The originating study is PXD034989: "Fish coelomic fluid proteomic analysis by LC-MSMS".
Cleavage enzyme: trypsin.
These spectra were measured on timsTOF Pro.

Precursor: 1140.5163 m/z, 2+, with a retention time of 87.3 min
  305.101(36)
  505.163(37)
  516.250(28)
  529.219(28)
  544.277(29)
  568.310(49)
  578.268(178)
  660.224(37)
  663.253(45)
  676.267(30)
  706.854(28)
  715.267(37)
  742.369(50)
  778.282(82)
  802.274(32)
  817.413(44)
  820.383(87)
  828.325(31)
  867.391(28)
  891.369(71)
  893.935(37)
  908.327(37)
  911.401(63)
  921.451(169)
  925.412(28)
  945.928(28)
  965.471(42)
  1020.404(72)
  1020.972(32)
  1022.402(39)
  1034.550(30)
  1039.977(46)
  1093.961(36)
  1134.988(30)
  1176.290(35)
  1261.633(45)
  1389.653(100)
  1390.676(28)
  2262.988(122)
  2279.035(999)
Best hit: TNEC(cam)WSIEPELTEIMANSR
Estimated confidence: 0.90
Calculated mass: 2279.0198 Da
Error: -0.8 ppm
Cleavages seen: 8 of 18
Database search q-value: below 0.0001
Precursor neutral mass: 2279.018 Da
Residues the ladder does not order: T1-C4, W5-S6, P9-E10, E13-I14, M15-R19
Identified fragments:
  305.101(36) (?)
  505.163(37) (b4)
  516.250(28) (?)
  529.219(28) (?)
  544.277(29) (?)
  568.310(49) (?)
  578.268(178) (y5)
  660.224(37) (?)
  663.253(45) (?)
  676.267(30) (?)
  706.854(28) (?)
  715.267(37) (?)
  742.369(50) (?)
  778.282(82) (b6)
  802.274(32) (?)
  817.413(44) (?)
  820.383(87) (y7)
  828.325(31) (?)
  867.391(28) (?)
  891.369(71) (b7)
  893.935(37) (?)
  908.327(37) (?)
  911.401(63) (?)
  921.451(169) (y8)
  925.412(28) (?)
  945.928(28) (?)
  965.471(42) (?)
  1020.404(72) (b8)
  1020.972(32) (?)
  1022.402(39) (?)
  1034.550(30) (y9)
  1039.977(46) (?)
  1093.961(36) (?)
  1134.988(30) (?)
  1176.290(35) (?)
  1261.633(45) (?)
  1389.653(100) (y12)
  1390.676(28) (?)
  2262.988(122) (?)
  2279.035(999) (?)